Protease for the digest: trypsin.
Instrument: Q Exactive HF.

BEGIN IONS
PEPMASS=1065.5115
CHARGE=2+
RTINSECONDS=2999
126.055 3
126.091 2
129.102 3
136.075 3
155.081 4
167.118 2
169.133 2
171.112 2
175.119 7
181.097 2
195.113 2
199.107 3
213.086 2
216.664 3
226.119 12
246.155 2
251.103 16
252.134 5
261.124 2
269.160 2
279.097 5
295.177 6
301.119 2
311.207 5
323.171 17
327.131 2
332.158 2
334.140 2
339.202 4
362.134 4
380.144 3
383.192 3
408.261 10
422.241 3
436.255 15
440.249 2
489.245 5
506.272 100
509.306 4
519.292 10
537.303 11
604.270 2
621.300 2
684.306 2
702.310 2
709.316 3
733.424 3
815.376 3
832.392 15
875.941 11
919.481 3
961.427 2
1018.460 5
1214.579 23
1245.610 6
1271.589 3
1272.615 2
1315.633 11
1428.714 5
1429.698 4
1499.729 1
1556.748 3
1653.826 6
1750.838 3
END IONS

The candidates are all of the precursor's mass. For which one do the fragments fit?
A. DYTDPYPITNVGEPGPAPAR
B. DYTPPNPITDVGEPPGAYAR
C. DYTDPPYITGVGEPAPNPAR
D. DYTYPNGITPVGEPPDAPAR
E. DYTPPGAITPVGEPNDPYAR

Answer: E, DYTPPGAITPVGEPNDPYAR.

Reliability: confident
Fragment matches:
506.272  y4
1214.579  y11
323.171  int(PPGA)
251.103  a2
832.392  y7
436.255  int(PPGAI)
226.119  int(PGA)
875.941  y17++
537.303  int(PPGAIT)
1315.633  y12
175.119  y1
1653.826  y16
1428.714  y13
279.097  b2
489.245  y4-NH3
252.134  int(PPG)
1018.460  y9
155.081  int(PG)
362.134  b3-H2O
339.202  int(PGAI)
136.075  Imm-Y
199.107  int(TP)
1556.748  y15
380.144  b3
815.376  y7-NH3
383.192  int(PVGE)
181.097  int(TP-H2O)
195.113  int(PP)
440.249  int(PGAIT)
171.112  int(TP-CO)
327.131  int(PND)
332.158  int(PYA)
684.306  b7-H2O
213.086  int(DP)
621.300  y5
702.310  b7
604.270  y5-NH3
167.118  int(PP-CO)
961.427  y8
261.124  int(PY)
246.155  y2
1499.729  y14